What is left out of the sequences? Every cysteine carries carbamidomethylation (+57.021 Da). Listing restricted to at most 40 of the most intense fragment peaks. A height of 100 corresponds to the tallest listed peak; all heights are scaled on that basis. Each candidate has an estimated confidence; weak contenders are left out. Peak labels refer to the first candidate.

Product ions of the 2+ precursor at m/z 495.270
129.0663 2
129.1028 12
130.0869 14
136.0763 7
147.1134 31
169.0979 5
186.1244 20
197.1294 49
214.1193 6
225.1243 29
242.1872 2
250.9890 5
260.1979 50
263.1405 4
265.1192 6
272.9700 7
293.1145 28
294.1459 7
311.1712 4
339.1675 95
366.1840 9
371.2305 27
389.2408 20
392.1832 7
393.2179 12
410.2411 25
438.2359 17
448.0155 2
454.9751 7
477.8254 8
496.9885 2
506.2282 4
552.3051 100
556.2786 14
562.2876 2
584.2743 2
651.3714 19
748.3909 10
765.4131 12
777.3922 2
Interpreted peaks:
y1-H2O	129.1028
y1-NH3	130.0869
imm. Y	136.0763
y1	147.1134
int(NV-CO)	186.1244
a2	197.1294
int(NV)	214.1193
b2	225.1243
y2-H2O	242.1872
y2	260.1979
int(VY)	263.1405
int(YE-CO)	265.1192
int(YE)	293.1145
a3	311.1712
b3	339.1675
y3-H2O	371.2305
y3	389.2408
int(VYE)	392.1832
a4	410.2411
b4	438.2359
int(NVYE)	506.2282
y4	552.3051
b5-NH3	584.2743
y5	651.3714
y6-NH3	748.3909
y6	765.4131
Top hit: (-17.03)-QLNVYEIK - secure, 99%
PTMs: cyclisation to pyroglutamate on the N-terminus
Chemical formula: C46H72N10O14
Explained intensity: 88%
Bonds covered: 6 of 7
Organism: Homo sapiens

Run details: Origin (species): Homo sapiens. Digestion was done with trypsin. Which fragmentation method? HCD.